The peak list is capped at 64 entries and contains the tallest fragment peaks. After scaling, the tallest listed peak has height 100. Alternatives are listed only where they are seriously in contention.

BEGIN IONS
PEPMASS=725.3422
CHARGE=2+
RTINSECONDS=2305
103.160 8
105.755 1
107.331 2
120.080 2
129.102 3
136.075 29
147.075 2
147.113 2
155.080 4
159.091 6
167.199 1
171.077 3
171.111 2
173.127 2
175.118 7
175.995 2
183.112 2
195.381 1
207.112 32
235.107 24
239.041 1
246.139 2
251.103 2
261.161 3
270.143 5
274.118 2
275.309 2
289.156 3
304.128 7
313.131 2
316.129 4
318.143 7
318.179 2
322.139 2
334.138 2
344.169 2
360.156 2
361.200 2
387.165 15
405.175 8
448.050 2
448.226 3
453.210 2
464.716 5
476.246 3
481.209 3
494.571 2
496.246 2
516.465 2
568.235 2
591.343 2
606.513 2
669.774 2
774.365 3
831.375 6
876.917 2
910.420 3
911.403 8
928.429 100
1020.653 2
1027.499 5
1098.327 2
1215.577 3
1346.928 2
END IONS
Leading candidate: AYSTVPGYYSWR
Match probability: 0.99
Formula: C69H92N16O19
Calculated mass: 1448.6725 Da
Mass error: -1.8 ppm
Matched intensity: 74%
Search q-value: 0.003
Ion assignments:
  175.118 y1
  361.200 y2
  448.226 y3
  774.365 y5
  831.375 y6
  928.429 y7
  464.716 y7^2
  1027.499 y8
  1215.577 y10
  235.107 b2
  322.139 b3
  344.169 y2-NH3
  910.420 y7-H2O
  911.403 y7-NH3
  304.128 b3-H2O
  405.175 b4-H2O
  207.112 a2
  155.080 internal PG
  251.103 internal YS
  274.118 internal SW
  318.143 internal PGY
  481.209 internal PGYY
  568.235 internal PGYYS
  136.075 Y immonium
  159.091 W immonium

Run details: The sample is from Homo sapiens. Protein cleavage by trypsin. Note that the data were acquired on LTQ Orbitrap Velos with HCD fragmentation.